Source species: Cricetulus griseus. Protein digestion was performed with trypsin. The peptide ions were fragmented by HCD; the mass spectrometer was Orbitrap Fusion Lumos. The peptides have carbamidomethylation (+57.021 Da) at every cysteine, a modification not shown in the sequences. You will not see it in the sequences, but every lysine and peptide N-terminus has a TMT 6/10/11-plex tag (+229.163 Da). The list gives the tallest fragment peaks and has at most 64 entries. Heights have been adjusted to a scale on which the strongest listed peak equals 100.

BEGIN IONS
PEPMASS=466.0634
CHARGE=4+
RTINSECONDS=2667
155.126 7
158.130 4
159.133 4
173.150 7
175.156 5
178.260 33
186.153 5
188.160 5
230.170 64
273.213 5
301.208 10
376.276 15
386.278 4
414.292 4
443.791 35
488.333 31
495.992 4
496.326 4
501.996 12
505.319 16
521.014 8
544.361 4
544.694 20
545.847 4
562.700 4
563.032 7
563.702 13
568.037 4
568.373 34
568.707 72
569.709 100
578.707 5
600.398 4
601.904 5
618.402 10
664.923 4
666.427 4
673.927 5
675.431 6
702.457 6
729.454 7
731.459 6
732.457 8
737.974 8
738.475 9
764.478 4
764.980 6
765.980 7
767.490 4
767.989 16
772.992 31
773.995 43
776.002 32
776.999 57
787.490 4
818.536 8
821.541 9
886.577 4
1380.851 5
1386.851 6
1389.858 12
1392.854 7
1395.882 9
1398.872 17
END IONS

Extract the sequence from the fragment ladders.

The 4+ precursor ion, m/z 466.0634, has neutral mass 1860.224 Da.

Reading the y ions from the C-terminus, with water plus a proton (19.018) as the start:
y1 376.276: +357.258 = K(+229.16)
y2 505.319: +129.043 = E
y3 618.402: +113.083 = L/I
From the end of the y ladder to the whole peptide (MH+): 1242.83 = an open gap

The b-ion series, read from the N-terminus, with a start of 1.007 (one proton):
b1 301.208: +300.201 = A with the terminal +229.16
b2 414.292: +113.084 = L/I
b4 886.577: +472.285 = a gap that fits D + K(+229.16) (order open)

From b 886.577, y 618.402 and the neutral mass: 357.26 = K(+229.16)

Putting the steps together: AL[472.285 Da]KLEK. This is not a full sequence. Read L as L or I.

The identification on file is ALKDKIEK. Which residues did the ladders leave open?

472.285: K(+229.16)D, 472.285 by calculation
Its calculated mass is 1860.222 Da, and the precursor gives 1860.224.

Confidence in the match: confident, 99%
Interpreted peaks:
230.170 → whole tag
273.213 → a1
301.208 → b1
376.276 → y1
386.278 → b3^2
414.292 → b2
443.791 → b4^2
488.333 → y4^2
495.992 → b7^3
496.326 → b7^3 iso1
505.319 → y2
521.014 → y7^3
545.847 → y5^2
600.398 → y3-18
618.402 → y3
886.577 → b4